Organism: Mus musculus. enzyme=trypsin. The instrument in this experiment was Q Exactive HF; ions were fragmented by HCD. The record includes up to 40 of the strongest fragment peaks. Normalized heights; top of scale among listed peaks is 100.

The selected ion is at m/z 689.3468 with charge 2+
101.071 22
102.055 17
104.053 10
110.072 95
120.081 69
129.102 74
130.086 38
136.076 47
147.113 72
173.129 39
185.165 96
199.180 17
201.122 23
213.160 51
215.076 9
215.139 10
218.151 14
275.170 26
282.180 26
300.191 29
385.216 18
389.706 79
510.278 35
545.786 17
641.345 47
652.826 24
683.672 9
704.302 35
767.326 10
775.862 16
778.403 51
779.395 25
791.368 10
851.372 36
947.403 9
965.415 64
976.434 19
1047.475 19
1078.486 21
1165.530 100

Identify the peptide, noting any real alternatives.
VLSLNFSECHTK
Chance of being right: 0.99
Not ruled out: none in contention

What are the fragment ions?
1165.530 -> y10 | 185.165 -> a2 | 110.072 -> Imm-H | 129.102 -> y1-H2O | 147.113 -> y1 | 120.081 -> Imm-F | 965.415 -> y8 | 213.160 -> b2 | 173.129 -> internal LS-CO | 130.086 -> y1-NH3 | 851.372 -> y7 | 704.302 -> y6 | 300.191 -> b3 | 282.180 -> b3-H2O | 201.122 -> internal LS | 385.216 -> y3 | 102.055 -> Imm-E | 947.403 -> y8-H2O

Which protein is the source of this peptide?
Ras GTPase-activating protein-binding protein 2 (G3bp2, P97379), residues 65 to 76.

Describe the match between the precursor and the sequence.
m/z calculated: 689.3452. Resulting error: +2.3 ppm.